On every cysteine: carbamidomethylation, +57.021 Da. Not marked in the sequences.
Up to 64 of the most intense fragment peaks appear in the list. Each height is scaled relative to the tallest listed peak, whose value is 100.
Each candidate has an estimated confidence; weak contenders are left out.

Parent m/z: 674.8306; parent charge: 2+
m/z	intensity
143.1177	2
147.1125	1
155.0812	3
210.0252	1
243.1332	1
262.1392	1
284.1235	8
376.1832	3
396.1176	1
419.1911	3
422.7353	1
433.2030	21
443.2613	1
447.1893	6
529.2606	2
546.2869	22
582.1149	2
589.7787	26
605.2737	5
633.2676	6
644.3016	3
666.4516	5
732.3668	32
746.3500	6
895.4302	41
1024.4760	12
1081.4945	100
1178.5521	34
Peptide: GLPGEYWLGNDK
Confidence: almost certain
Modifications: none; Mass error: +0.5 ppm; Protein: Fibrinogen beta chain (FGB, P02675); Stretches of unproven order: G1-L2
Annotated peaks: 1081.4945 y9+, 895.4302 y7+, 1178.5521 y10+, 732.3668 y6+, 589.7787 y10++, 546.2869 y5+, 433.2030 y4+, 1024.4760 y8+, 284.1235 int(PGE), 447.1893 int(PGEY), 746.3500 int(PGEYWL), 633.2676 int(PGEYW), 155.0812 int(PG), 376.1832 y3+, 529.2606 y5-NH3+, 143.1177 a2+, 262.1392 y2+, 147.1125 y1+

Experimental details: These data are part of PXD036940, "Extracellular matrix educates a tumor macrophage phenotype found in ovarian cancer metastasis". The analysed material came from Homo sapiens. The study asks whether the tumor extracellular matrix directly educates tumor-associated macrophage phenotypes in ovarian cancer omental metastasis. Patient metastatic tissues were decellularized, and their ECM composition was profiled by ECM-focused proteomics; these profiles were grouped into ECM composition groups and related to disease score and immune cell counts. Monocytes were then cultured on the decellularized tissues. The sample: clinical group: ovarian cancer metastasis; extract: ECM enrichment, urea solubilization, trypsin digest. The peptides result from digestion with trypsin. The mass spectrometer was Q Exactive.